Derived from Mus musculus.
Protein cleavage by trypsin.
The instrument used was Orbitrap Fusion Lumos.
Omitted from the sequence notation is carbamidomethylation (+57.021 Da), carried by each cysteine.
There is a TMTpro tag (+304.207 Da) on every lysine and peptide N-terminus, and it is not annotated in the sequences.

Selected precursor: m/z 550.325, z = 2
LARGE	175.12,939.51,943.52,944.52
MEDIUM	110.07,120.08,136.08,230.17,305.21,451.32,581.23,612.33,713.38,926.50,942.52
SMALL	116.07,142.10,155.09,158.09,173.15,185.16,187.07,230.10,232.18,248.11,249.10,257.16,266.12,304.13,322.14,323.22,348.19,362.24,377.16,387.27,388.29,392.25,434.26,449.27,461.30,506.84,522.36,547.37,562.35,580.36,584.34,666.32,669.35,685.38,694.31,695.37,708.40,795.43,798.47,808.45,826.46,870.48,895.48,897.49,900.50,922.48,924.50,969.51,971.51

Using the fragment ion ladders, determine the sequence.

Precursor m/z = 550.325, charge = 2+, neutral mass = 1098.635 Da.

Take water plus a proton (19.018) as the start and read the y series from the C-terminus:
y1 175.12: +156.10 = R
y3 387.27: +212.15 = a gap consistent with L/I + V
y(n) 708.40: +321.13 = a stretch that the mass alone does not identify
Going from the last y ion to the whole peptide (MH+): 391.24 = S with the terminal +304.21

The b-ion series, read from the N-terminus, with a start of 1.007 (one proton):
b1 392.25: +391.24 = S with the terminal +304.21
b2 449.27: +57.02 = G
b3 612.33: +163.06 = Y
b4 713.38: +101.05 = T
b5 826.46: +113.08 = L/I
From the last b ion to the whole peptide (MH+ - H2O): 255.17 = a gap consistent with R + V

The complement of y 175.12 lies 99.07 from b 826.46: V

The assignment is SGYTLVR, and calculation gives its mass as 1098.636 Da. The mass differences alone cannot distinguish L from I.

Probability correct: 0.99
Interpreted peaks: {"175.12": "y1", "387.27": "y3", "708.40": "y6", "392.25": "b1", "449.27": "b2", "612.33": "b3", "713.38": "b4", "826.46": "b5", "158.09": "y1-NH3", "257.16": "y2-NH3", "695.37": "b4-H2O", "808.45": "b5-H2O", "584.34": "a3", "685.38": "a4", "798.47": "a5", "304.13": "internal GYT-H2O", "322.14": "internal GYT", "136.08": "Imm-Y", "305.21": "cleaved tag"}